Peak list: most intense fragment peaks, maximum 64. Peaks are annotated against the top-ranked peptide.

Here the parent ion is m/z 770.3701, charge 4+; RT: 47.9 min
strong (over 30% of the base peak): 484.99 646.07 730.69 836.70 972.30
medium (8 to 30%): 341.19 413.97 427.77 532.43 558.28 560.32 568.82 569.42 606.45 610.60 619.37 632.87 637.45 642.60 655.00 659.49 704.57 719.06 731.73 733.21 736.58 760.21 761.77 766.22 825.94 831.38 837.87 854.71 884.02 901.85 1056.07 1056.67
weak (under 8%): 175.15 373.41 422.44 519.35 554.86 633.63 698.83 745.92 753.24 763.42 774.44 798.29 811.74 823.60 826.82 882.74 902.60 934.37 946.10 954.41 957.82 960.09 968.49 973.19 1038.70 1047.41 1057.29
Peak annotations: 836.70: y15^2; 730.69: y13^2; 646.07: b6; 972.30: y18^2; 484.99: b9^2; 568.82: b11^2; 427.77: b8^2; 1056.07: y20^2; 704.57: b14^2 or y20^3; 655.00: b13^2; 719.06: y6; 619.37: b12^2; 811.74: y23^3; 175.15: y1
Assignment: TGTRDDAHNPATAVPDPIADSTRPGENFR
Match probability: 90%
Formula: C128H200N42O47
Error: -1.2 ppm
Share of listed intensity explained: 45%
Bonds covered: 10 of 28
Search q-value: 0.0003

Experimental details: Sample species: Methylorubrum extorquens PA1. Conditions of this sample: strain: PA1; material: bacterial cells. Protease: trypsin. Instrument used: Orbitrap Fusion. Fragmentation used: HCD. Fragment tolerance: 0.5 m/z.